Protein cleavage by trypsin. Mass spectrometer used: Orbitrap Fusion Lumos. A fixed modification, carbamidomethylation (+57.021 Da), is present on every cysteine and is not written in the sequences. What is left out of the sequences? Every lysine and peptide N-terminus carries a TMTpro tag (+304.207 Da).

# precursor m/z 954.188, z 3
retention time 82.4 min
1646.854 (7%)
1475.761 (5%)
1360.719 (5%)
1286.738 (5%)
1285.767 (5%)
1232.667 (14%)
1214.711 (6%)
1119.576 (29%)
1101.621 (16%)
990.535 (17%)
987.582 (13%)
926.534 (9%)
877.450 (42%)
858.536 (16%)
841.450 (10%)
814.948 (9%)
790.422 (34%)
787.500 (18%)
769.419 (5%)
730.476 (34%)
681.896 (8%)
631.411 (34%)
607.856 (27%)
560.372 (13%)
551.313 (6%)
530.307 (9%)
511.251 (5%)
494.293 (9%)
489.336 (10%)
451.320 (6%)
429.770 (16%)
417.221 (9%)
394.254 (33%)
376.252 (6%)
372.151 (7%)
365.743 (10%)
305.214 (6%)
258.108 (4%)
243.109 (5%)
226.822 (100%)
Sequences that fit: {"AIAAVGAENIATNQIELSPYLQNR": "99%"}
Modified residues: only the fixed ones; Theoretical neutral mass: 2859.5415 Da; Intensity explained: 57%; Backbone bonds with an ion: 18 of 23; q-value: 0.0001
Peak assignments:
- 243.109: int. NQ
- 258.108: int. GAE
- 305.214: whole tag
- 372.151: int. GAEN
- 376.252: b1
- 417.221: y3
- 489.336: b2
- 530.307: y4
- 560.372: b3
- 631.411: b4
- 730.476: b5
- 787.500: b6
- 790.422: y6
- 858.536: b7
- 877.450: y7
- 987.582: b8
- 990.535: y8
- 1101.621: b9
- 1119.576: y9
- 1214.711: b10
- 1232.667: y10
- 1360.719: y11
- 1646.854: y14